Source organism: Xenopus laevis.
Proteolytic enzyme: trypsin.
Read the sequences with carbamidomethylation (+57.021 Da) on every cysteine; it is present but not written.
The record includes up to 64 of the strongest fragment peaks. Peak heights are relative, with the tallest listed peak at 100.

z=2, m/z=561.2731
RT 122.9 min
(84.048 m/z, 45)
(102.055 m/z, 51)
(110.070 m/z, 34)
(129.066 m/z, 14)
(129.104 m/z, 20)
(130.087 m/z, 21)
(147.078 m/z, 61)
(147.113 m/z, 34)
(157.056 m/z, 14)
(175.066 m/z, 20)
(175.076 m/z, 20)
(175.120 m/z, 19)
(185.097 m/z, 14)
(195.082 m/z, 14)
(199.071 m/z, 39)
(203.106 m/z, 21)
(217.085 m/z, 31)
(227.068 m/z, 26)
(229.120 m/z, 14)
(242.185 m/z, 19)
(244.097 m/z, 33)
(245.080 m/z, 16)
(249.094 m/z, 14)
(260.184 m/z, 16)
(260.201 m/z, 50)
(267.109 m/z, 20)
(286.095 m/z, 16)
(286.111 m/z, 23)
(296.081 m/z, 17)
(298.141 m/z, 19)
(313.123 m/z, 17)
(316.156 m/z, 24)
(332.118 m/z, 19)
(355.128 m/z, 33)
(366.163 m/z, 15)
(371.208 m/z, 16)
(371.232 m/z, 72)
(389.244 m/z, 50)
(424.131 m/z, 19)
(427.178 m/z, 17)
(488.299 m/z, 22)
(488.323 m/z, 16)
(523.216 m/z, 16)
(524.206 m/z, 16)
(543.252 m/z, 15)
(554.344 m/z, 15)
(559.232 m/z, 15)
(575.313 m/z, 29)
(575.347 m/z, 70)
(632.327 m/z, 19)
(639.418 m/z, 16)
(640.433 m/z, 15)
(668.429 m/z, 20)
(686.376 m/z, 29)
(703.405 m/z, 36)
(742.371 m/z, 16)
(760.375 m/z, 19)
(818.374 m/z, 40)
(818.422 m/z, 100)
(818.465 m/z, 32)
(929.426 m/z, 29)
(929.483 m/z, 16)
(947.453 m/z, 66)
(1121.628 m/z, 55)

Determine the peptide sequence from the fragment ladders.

The neutral mass is 1120.532 Da for the 2+ precursor at m/z 561.2731.

From the C-terminus, the y series, with water plus one proton (19.018) as its origin:
y1 147.113: +128.095 = K
y2 260.201: +113.088 = L/I
y3 389.244: +129.043 = E
y4 488.299: +99.055 = V
y5 575.347: +87.048 = S
y6 703.405: +128.058 = Q
y7 818.422: +115.017 = D
y8 947.453: +129.031 = E
Delta mass, final y ion to intact peptide (MH+): 174.09 = unidentified residues

Partial sequence: [174.09]EDQSVELK. L is written for L/I.

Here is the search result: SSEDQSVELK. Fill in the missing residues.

174.09 Da is SS, whose residues add up to 174.064.
Total: 1120.525 Da calculated, 1120.532 Da from the precursor.

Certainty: secure, 99%
Fragment annotation:
- 818.422: y7
- 371.232: y3-18
- 575.347: y5
- 947.453: y8
- 147.078: a2
- 102.055: Imm-E
- 260.201: y2
- 389.244: y3
- 84.048: Imm-E-18
- 703.405: y6
- 147.113: y1
- 686.376: y6-17
- 316.156: SVE internal
- 286.111: b3-18
- 488.299: y4
- 130.087: y1-17
- 175.076: b2
- 129.104: y1-18
- 242.185: y2-18
- 298.141: SVE-18 internal
- 332.118: SED internal
- 929.483: y8-18
- 157.056: b2-18